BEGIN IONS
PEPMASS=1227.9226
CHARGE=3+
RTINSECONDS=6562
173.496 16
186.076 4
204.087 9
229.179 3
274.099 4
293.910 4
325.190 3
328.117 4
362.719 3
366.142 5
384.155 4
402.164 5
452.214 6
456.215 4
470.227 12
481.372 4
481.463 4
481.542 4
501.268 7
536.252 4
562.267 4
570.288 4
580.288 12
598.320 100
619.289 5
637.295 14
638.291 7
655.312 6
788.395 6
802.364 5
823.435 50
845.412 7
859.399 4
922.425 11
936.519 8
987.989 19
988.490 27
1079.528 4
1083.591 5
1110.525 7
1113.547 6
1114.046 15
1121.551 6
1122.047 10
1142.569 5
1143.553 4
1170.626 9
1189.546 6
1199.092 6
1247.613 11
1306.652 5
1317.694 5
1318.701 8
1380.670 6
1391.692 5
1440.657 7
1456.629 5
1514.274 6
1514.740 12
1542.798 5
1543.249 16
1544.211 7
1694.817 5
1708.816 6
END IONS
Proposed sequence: TGDAGPVGPP[Oxidation]GP[Oxidation]PGPPGP[Oxidation]PGPPSGGFDFSFLPQPPQEK
Conf.: 10%
Lower-ranked matches: TGDAGPVGP[Oxidation]PGPP[Oxidation]GPPGP[Oxidation]PGPPSGGFDFSFLPQPPQEK (10%); TGDAGPVGP[Oxidation]PGP[Oxidation]PGPPGPP[Oxidation]GPPSGGFDFSFLPQPPQEK (10%); TGDAGPVGP[Oxidation]PGP[Oxidation]PGPP[Oxidation]GPPGPPSGGFDFSFLPQPPQEK (5%)
These differ only in where the modification sits.
Precursor neutral mass: 3680.746 Da
Peak identities under the best match: b3 at 274.099; internal AGPV at 325.190; b5-H2O at 384.155; b5 at 402.164; internal PPQE at 452.214; y4 at 501.268; y5 at 598.320; b8-H2O at 637.295; b8 at 655.312; y7 at 823.435; b11 at 922.425; y8 at 936.519; y18++ at 987.989; y18++ M+1 at 988.490; y9 at 1083.591; y21++ at 1121.551; y21++ M+1 at 1122.047; y10 at 1170.626; b14 at 1189.546; y11 at 1317.694; y11 M+1 at 1318.701; y27++ at 1380.670; b17 at 1440.657

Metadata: The sample was obtained from Sus scrofa. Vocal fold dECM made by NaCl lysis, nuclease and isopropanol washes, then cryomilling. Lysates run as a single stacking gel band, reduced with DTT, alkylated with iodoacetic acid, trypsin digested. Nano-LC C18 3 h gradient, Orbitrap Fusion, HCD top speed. The sample: material: vocal fold; treatment: decellularized. Digestion was done with trypsin. Note that the instrument was Orbitrap Fusion.